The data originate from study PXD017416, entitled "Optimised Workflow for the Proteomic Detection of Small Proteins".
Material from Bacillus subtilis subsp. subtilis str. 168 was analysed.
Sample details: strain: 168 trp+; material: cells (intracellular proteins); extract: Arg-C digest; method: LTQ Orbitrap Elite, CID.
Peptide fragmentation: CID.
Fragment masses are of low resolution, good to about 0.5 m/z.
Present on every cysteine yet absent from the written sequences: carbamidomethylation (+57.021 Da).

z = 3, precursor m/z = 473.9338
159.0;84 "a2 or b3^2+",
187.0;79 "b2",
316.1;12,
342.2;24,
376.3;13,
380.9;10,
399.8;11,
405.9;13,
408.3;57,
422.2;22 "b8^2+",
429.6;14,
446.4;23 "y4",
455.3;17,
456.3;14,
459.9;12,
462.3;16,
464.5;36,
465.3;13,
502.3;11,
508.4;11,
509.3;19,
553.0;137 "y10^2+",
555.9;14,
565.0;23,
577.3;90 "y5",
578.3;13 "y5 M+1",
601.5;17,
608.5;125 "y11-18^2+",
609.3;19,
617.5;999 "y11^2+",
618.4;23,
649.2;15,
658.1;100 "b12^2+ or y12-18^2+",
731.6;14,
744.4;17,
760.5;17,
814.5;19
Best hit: SVESVKNVMKVLS
Probability correct: 99%
PTMs: none
Elemental formula: C61H110N16O20S
Calculated mass: 1418.7803 Da
Explained intensity: 78%
Backbone bonds with an ion: 4 of 12
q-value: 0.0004
Source protein: Malate dehydrogenase (mdh, P49814)
Location: 300-312
Taxon: Bacillus subtilis
Residues the ladder does not order: S1-V2, S4-V8, K10-S13